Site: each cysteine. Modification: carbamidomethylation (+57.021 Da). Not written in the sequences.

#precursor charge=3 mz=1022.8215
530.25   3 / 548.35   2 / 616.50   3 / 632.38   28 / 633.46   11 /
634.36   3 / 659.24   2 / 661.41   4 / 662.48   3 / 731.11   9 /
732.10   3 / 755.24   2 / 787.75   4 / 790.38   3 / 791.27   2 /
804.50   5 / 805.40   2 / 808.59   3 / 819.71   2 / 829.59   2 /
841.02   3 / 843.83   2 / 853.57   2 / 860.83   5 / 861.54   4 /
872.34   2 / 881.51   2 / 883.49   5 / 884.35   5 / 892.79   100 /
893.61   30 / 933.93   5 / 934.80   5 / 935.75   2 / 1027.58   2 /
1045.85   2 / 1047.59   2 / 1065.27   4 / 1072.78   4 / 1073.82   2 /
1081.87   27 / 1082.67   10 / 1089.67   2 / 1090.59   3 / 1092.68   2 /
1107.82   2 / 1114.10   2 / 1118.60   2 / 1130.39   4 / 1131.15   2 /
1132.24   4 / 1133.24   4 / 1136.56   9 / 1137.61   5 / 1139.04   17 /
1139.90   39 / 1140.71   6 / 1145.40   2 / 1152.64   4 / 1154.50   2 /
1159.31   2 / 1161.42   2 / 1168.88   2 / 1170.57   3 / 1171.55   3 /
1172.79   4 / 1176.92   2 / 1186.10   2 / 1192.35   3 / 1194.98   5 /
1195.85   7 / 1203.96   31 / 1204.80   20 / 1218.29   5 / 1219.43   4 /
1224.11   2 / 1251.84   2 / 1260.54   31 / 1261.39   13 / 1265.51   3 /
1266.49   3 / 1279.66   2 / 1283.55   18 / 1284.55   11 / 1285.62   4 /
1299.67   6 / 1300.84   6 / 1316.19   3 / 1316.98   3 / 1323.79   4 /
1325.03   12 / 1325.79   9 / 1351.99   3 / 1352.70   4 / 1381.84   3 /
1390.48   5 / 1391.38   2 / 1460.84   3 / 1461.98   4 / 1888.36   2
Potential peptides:
1) GVMMELEDCAFPLLHSM[Oxidation]IATGDPAVAFK | firm
Modifications: oxidation on M17
Monoisotopic mass: 3065.4371 Da
Explained intensity: 51%
Bond coverage: 11 of 27
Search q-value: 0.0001
Protein's organism: Bdellovibrio bacteriovorus
Measured neutral mass: 3065.443 Da
Fragment annotation: y17^2 (892.79), y23^2 (1260.54), y22^2 (1203.96), y6 (632.38), y20^2 or b19^2 (1081.87), b11 (1283.55), y21^2 (1139.04), y24^2 (1325.03), b11 M+1 (1284.55), y6 M+1 (633.46), b10 (1136.56), y14^2 (731.11), y8 (804.50), b22^2 (1218.29), b10 M+1 (1137.61), b20^2 (1132.24), y13 (1323.79), b6 (661.41), b11-H2O (1265.51), b11-H2O M+1 (1266.49), b5-H2O (530.25), b7 (790.38), y11 (1089.67), y8 M+1 (805.40)

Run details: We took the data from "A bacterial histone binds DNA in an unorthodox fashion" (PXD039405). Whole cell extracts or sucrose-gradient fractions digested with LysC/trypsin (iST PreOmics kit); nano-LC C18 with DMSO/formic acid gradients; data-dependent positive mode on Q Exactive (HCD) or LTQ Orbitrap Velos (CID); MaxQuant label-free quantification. Sample details: organism: Bdellovibrio bacteriovorus; material: cells; extract: sucrose gradient top fraction (soluble cytosolic proteins); method: LTQ Orbitrap Velos, CID, 120 min stepped gradient. The digesting enzyme was trypsin. The fragmentation method was CID. The fragment scans are low resolution (about ±0.5 m/z).